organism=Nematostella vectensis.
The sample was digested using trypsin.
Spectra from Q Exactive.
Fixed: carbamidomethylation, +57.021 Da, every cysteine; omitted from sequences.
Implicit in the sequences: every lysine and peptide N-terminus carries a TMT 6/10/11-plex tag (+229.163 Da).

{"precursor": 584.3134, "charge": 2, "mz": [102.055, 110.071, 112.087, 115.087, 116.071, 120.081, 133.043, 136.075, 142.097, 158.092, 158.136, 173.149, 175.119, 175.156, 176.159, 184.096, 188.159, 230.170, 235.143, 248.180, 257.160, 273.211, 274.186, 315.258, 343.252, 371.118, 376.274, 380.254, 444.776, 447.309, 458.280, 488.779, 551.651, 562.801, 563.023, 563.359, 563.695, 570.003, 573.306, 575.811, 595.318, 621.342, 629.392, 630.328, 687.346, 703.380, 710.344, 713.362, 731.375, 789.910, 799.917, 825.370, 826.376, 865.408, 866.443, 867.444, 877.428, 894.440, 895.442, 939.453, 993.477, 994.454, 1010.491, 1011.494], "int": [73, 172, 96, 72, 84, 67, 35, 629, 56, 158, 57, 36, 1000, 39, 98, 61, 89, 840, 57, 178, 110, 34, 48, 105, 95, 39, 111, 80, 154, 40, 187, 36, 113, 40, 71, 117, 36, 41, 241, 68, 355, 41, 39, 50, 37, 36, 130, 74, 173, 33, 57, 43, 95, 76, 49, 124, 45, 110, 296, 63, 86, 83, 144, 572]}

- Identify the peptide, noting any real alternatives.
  {"IDDGTYVR": "firm"}

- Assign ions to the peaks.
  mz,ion
112.09,R-NH3 immonium
136.08,Y immonium
158.09,y1-NH3+
175.12,y1+
230.17,intact tag
257.16,y2-NH3+
274.19,y2+
315.26,a1+
343.25,b1+
458.28,b2+
573.31,b3+
595.32,y5+
630.33,b4+
703.38,a5+
710.34,y6+
713.36,b5-H2O+
731.38,b5+
825.37,y7+
866.44,a6+
894.44,b6+

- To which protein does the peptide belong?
  Peptidase M12B domain-containing protein (NEMVEDRAFT_v1g212947, A7SIU9), residues 858 to 865 (not unique: other genes encoding it, 1).

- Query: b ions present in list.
  b1, b2, b3, b4, b5 and b6.

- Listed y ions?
  y1, y2, y5, y6 and y7.